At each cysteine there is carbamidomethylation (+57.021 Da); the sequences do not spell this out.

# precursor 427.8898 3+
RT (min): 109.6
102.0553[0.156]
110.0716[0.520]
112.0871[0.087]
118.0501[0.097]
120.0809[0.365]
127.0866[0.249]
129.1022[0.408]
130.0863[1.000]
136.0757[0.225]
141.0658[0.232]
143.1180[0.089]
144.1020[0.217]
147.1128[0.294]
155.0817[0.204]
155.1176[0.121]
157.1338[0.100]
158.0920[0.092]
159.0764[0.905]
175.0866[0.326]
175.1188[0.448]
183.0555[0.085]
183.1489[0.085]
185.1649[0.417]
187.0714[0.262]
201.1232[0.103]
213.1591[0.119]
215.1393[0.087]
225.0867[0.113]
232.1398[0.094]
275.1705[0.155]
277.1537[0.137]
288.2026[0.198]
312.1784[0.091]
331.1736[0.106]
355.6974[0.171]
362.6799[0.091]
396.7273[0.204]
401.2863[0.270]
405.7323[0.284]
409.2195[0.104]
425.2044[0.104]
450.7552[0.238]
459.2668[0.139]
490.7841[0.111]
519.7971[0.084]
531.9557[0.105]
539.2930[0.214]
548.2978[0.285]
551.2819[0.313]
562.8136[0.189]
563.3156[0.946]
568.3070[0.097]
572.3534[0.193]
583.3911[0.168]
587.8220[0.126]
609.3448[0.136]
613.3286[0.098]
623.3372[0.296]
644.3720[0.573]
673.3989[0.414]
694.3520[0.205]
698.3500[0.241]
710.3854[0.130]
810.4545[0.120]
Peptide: DADGLHTLNLGR [99%]
Monoisotopic mass: 1280.6473 Da; Bond coverage: 8 of 11; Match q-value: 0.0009; Neutral mass: 1280.648 Da; Order not shown by the fragments: D1-A2, G4-L5, N9-L10
Identified fragments:
m/z 159.0764: a2
m/z 110.0716: H immonium
m/z 175.1188: y1
m/z 673.3989: y6
m/z 548.2978: y10^2+
m/z 405.7323: y7^2+
m/z 187.0714: b2
m/z 539.2930: y10-18^2+
m/z 396.7273: y7-18^2+
m/z 572.3534: y5
m/z 459.2668: y4
m/z 810.4545: y7
m/z 490.7841: y9^2+
m/z 409.2195: int. GLHT
m/z 232.1398: y2
m/z 158.0920: y1-17
m/z 112.0871: R-17 immonium

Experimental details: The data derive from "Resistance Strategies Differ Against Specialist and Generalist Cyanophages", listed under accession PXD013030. The sample: organism: Synechococcus; treatment: cyanophage infection. The proteins were cleaved with trypsin. Spectra from Q Exactive, fragmentation method HCD.